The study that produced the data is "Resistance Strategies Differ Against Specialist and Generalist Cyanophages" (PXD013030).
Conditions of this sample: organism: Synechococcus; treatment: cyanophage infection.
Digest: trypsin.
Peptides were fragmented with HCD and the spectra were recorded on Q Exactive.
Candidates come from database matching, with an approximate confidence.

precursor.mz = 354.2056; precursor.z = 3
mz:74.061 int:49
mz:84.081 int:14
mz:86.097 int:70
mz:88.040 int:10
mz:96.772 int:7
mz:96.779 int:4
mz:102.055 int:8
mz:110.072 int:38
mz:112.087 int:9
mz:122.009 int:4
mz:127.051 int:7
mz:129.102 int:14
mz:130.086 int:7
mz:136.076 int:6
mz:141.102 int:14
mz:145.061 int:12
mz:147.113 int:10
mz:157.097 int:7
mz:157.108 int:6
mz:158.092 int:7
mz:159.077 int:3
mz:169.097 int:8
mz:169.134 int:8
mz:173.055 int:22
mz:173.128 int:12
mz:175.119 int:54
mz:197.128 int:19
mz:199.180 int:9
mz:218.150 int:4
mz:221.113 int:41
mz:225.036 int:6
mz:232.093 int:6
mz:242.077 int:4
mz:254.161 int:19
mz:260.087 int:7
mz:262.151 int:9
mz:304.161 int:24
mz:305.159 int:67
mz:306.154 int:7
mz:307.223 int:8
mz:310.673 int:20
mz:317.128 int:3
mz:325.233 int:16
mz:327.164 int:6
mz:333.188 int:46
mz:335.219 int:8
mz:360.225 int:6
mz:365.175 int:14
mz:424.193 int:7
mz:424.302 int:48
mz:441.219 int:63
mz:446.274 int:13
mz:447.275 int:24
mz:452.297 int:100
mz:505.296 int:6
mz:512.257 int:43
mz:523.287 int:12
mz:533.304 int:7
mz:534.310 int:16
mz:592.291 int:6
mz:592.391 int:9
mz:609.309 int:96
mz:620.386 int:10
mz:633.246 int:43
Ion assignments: y1 +R = 175.119 | y2 +E = 304.161 | y3 +H = 441.219 | y3^2 = 221.113 | y4 +A = 512.257 | y5 +P = 609.309 | y5^2 = 305.159 | b2 +RP = 254.161 | b4 +VV = 452.297 | b6 +PA = 620.386 | y1-H2O = 157.108 | y1-NH3 = 158.092 | y3-NH3 = 424.193 | b3-H2O = 335.219 | a3 = 325.233 | a4 = 424.302 | a6 = 592.391 | int(PA-CO) = 141.102 | int(PA) = 169.097 | int(PV-CO) = 169.134 | int(PV) = 197.128 | int(PAH) = 306.154 | imm E = 102.055 | imm H = 110.072 | imm R-NH3 = 112.087
Best match: RPVVPAHER
Conf.: 0.99
Competing matches: none
Formula: C46H77N17O12; Calculated monoisotopic mass: 1059.5938 Da; Error: +1.1 ppm; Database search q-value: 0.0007; Neutral mass: 1059.595 Da